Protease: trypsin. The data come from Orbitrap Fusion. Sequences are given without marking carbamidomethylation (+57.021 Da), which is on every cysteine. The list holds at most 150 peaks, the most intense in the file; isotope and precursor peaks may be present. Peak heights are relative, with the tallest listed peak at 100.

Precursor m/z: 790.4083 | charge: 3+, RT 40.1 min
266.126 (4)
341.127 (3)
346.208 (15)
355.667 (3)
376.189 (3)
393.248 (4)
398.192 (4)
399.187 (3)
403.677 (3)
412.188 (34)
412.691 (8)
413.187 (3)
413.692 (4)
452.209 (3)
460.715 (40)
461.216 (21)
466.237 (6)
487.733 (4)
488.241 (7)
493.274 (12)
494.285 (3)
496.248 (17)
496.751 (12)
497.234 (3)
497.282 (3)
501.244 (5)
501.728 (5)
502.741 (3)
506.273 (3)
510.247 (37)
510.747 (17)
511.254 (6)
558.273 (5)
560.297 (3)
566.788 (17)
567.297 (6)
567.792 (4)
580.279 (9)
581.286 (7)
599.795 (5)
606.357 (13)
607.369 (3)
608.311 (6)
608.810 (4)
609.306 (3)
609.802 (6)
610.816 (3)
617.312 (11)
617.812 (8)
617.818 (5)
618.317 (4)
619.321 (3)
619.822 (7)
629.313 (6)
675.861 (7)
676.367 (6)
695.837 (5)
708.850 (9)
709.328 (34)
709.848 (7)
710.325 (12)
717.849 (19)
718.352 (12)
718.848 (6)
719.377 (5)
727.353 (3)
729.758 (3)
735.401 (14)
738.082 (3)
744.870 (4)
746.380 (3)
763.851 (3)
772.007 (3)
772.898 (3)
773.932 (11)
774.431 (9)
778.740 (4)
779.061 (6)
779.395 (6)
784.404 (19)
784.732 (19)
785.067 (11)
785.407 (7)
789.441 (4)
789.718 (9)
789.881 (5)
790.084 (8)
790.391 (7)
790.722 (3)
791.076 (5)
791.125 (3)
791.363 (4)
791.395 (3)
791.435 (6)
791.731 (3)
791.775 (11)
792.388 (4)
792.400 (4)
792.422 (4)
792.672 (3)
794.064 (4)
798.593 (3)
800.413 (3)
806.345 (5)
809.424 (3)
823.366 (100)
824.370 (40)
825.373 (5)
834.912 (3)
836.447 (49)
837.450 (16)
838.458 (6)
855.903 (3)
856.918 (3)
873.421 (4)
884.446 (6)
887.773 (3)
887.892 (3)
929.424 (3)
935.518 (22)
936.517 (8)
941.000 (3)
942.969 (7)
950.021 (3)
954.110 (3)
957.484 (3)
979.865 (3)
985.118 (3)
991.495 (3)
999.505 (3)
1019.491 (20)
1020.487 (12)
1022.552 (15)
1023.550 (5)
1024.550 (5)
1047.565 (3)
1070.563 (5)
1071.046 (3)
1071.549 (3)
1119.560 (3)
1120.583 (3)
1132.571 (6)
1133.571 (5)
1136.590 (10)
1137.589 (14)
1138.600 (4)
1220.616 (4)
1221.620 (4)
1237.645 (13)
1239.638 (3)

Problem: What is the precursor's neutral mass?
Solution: That works out to 2368.203 Da: (m/z − 1.00728) × 3.

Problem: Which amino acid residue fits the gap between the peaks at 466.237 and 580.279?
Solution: The gap amounts to 114.042; the matching residue is asparagine (N) at residue mass 114.043.

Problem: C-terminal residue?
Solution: That is lysine (K).

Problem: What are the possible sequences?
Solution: HQSLNENPVLTNSVTEIFAQK
Certainty: secure, 99%

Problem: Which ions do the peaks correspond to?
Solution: b2 266.126 | y3 346.208 | b7-NH3^2 403.677 | b7^2 412.188 | b7^2 iso1 412.691 | b8-NH3^2 452.209 | b8^2 460.715 | b8^2 iso1 461.216 | b4 466.237 | y4 493.274 | b9-H2O^2 501.244 | b9-NH3^2 501.728 | b9^2 510.247 | b9^2 iso1 510.747 | b10-NH3^2 558.273 | y10-NH3^2 560.297 | b10^2 566.788 | b5 580.279 | y5 606.357 | b11-H2O^2 608.311 | b11-H2O^2 iso1 608.810 | b11-H2O^2 iso2 609.306 | y11-NH3^2 610.816 | b11^2 617.312 | b11^2 iso1 617.812 | b11^2 iso1 617.818 | b11^2 iso2 618.317 | y12^2 675.861 | y12^2 iso1 676.367 | b13-H2O^2 708.850 | b6 709.328 | b6 iso1 710.325 | b13^2 717.849 | b13^2 iso1 718.352 | b13^2 iso2 718.848 | y6 735.401 | y14^2 773.932 | y14^2 iso1 774.431 | precursor-H2O^3 784.404 | precursor-H2O^3 iso1 784.732 | precursor-H2O^3 iso2 785.067 | precursor-H2O^3 iso3 785.407 | b7-NH3 806.345 | b7 823.366 | b7 iso1 824.370 | b7 iso2 825.373 | y7 836.447 | y7 iso1 837.450 | y7 iso2 838.458 | b16-H2O^2 873.421 | y8 935.518 | y8 iso1 936.517 | a9 991.495 | b9 1019.491 | b9 iso1 1020.487 | y9 1022.552 | y9 iso1 1023.550 | y9 iso2 1024.550 | y10-NH3 1119.560 | b10 1132.571 | b10 iso1 1133.571 | y10 1136.590 | y10 iso1 1137.589 | y10 iso2 1138.600 | y11-NH3 1220.616 | y11-NH3 iso1 1221.620 | y11 1237.645

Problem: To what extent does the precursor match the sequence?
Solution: The deviation from the calculated m/z of 790.4080 is +0.3 ppm.

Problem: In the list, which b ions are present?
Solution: b2, b4, b5, b6, b7, b8, b9, b10, b11 and b13.

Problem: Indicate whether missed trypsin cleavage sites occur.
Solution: None present.

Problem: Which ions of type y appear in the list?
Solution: y3, y4, y5, y6, y7, y8, y9, y10, y11, y12 and y14.